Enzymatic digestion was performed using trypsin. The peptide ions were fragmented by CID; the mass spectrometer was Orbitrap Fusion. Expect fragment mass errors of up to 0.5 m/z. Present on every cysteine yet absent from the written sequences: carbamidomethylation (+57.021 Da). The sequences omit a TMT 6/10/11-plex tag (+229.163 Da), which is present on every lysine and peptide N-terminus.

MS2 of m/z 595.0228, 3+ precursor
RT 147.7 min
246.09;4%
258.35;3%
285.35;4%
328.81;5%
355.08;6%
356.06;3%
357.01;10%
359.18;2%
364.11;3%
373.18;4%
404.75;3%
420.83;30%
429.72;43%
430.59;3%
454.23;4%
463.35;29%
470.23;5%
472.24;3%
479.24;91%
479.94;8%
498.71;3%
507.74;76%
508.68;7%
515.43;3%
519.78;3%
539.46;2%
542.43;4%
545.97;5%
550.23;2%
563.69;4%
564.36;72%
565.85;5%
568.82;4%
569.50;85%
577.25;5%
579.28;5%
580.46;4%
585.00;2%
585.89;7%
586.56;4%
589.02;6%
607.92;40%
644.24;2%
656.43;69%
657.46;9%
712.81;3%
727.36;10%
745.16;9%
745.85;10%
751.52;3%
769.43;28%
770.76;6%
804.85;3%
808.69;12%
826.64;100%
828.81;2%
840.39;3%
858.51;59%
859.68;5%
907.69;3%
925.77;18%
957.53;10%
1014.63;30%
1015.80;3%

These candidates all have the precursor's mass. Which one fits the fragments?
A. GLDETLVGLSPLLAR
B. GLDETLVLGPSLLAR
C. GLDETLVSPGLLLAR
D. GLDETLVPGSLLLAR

GLDETLVGLSPLLAR, labeled A. Number of matched b and y ions: 18 for A, 15 for B, 13 for C and 13 for D.

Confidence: confident
Marked peaks: 246.09 (y2), 359.18 (y3), 463.35 (y9(2+)), 472.24 (y4), 479.24 (b7(2+)), 507.74 (b8(2+)), 515.43 (b3), 564.36 (b9(2+)), 569.50 (y5), 607.92 (b10(2+)), 644.24 (b4), 656.43 (y6), 657.46 (y6+i), 727.36 (b5-H2O), 745.16 (b5), 769.43 (y7 or b13(2+)), 826.64 (y8), 858.51 (b6), 859.68 (b6+i), 925.77 (y9), 957.53 (b7), 1014.63 (b8), 1015.80 (b8+i)